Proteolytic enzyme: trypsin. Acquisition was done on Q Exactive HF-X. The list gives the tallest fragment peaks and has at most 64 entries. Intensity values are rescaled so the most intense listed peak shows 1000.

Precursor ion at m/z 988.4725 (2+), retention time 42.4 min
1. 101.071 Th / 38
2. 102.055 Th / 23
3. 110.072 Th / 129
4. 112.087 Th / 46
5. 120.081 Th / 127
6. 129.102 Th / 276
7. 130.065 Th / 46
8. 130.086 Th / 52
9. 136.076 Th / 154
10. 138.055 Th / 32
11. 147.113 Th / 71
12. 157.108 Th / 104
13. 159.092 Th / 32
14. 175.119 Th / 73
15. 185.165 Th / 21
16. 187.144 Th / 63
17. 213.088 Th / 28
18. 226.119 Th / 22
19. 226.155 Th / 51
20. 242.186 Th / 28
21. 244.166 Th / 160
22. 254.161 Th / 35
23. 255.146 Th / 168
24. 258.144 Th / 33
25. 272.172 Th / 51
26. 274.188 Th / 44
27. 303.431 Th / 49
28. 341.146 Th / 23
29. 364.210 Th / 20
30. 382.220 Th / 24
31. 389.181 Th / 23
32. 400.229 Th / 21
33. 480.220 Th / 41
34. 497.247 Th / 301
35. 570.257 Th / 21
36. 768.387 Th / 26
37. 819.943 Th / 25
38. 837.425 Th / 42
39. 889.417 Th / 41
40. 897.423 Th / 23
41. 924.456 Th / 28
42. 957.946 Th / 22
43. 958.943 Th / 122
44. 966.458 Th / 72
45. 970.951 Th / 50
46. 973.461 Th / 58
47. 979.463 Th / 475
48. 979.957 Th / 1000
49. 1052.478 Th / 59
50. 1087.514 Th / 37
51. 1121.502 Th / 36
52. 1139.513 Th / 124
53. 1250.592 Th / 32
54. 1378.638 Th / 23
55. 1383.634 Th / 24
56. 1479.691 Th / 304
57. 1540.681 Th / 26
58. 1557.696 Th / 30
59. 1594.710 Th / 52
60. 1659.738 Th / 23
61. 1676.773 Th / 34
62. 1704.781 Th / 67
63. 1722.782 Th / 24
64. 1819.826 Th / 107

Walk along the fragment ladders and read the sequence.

The precursor at m/z 988.4725 with charge 2+ has a neutral mass of 1974.930 Da.

y-ion ladder, read starting at the C-terminus, from H2O plus a proton (19.018):
y1 175.119: +156.101 = R
y2 272.172: +97.053 = P
y 837.425: +565.253 = a gap of unknown composition
y 924.456: +87.031 = S
y 1087.514: +163.058 = Y
y 1250.592: +163.078 = Y
y 1378.638: +128.046 = Q
y 1479.691: +101.053 = T
y 1594.710: +115.019 = D
y 1722.782: +128.072 = Q
y 1819.826: +97.044 = P
Gap from the last y ion to MH+: 156.11 = R

The b ladder begins at 1.007 (a proton) and is read from the N-terminus:
b2 254.161: +253.154 = tentatively P + R, order unknown
b3 382.220: +128.059 = Q
b4 497.247: +115.027 = D
b 889.417: +392.170 = a gap of unknown composition
b 1052.478: +163.061 = Y
b 1139.513: +87.035 = S
b 1383.634: +244.121 = tentatively F + P, or L/I + M, order unknown
b 1557.696: +174.062 = a gap consistent with S + S
Taking water and the last b ion from MH+ leaves 400.23 = a gap of unknown composition

b 1557.696 plus y 272.172 differs from the neutral mass plus two protons by 147.08 = F

From these steps alone: RPQDTQYYS[244.121 Da][174.062 Da]FPR.

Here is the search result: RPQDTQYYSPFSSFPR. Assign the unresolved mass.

- PF: calculated 244.121, observed 244.121
- SS: calculated 174.064, observed 174.062
Calculated mass 1974.922 Da; observed 1974.930 Da.

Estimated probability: 99%
Assignments:
175.119  y1
272.172  y2
837.425  y7
924.456  y8
1087.514  y9
1250.592  y10
1378.638  y11
1479.691  y12
1594.710  y13
1722.782  y14
1819.826  y15
254.161  b2
382.220  b3
497.247  b4
889.417  b7
1052.478  b8
1139.513  b9
570.257  b9(2+)
1383.634  b11
1557.696  b13
157.108  y1-H2O
255.146  y2-NH3
364.210  b3-H2O
480.220  b4-NH3
1121.502  b9-H2O
1540.681  b13-NH3
979.463  parent-H2O(2+)
979.957  parent-NH3(2+)
226.119  int(PQ)
341.146  int(PQD)
101.071  imm. Q
112.087  imm. R-NH3
120.081  imm. F
136.076  imm. Y